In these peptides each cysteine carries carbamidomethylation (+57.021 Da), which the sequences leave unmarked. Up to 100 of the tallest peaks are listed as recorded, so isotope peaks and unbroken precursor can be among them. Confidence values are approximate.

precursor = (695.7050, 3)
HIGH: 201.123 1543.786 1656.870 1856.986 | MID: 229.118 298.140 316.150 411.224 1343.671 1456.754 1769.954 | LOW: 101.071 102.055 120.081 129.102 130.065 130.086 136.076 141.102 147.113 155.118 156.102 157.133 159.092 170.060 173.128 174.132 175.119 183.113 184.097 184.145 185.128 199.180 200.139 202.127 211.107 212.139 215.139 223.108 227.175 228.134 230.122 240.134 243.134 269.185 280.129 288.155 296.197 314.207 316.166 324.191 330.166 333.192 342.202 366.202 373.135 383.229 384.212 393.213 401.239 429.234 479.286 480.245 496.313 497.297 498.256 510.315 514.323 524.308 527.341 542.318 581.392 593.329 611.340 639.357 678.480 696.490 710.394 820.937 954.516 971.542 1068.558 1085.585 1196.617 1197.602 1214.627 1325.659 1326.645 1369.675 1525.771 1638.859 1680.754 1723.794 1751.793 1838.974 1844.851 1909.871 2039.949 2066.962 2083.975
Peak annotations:
y1	175.119
y4	527.341
y8	971.542
y9	1085.585
y10	1214.627
y11	1343.671
y12	1456.754
y13	1543.786
y14	1656.870
y15	1769.954
y16	1856.986
b2	229.118
b3	316.150
b4	429.234
b5	542.318
y4-NH3	510.315
y5-NH3	639.357
y6-NH3	710.394
y8-NH3	954.516
y9-NH3	1068.558
y10-H2O	1196.617
y10-NH3	1197.602
y11-H2O	1325.659
y11-NH3	1326.645
y13-H2O	1525.771
y14-H2O	1638.859
y16-H2O	1838.974
b2-H2O	211.107
b3-H2O	298.140
b4-H2O	411.224
b5-H2O	524.308
b6-H2O	611.340
a2	201.123
a3	288.155
a4	401.239
a5	514.323
internal LL-CO	199.180
internal LE-CO	215.139
internal LL	227.175
internal LE	243.134
internal LSL-H2O	296.197
internal LSL	314.207
internal PFA	316.166
internal SLE	330.166
internal EEN	373.135
immonium E	102.055
immonium F	120.081
a2 M+1	202.127
b2 M+1	230.122
Candidate: DLSLLSLEENPFAEPVRR
Certainty: near certain
PTMs: none; Formula: C92H149N25O30; Calculated monoisotopic mass: 2084.0902 Da; Measured neutral mass: 2084.093 Da; Residues whose order the peaks leave open: D1-L2, P11-E14, P15-R17

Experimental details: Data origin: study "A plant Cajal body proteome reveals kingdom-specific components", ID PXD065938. The origin of the sample is Nicotiana benthamiana. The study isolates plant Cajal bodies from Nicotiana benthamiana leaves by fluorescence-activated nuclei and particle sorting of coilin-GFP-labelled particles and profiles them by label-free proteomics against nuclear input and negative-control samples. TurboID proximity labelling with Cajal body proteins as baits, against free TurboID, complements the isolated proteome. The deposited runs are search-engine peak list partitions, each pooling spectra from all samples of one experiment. Proteolysis was carried out with trypsin. Peaks come from MaxQuant's processed lists, in which most multiply charged fragments are given as 1+.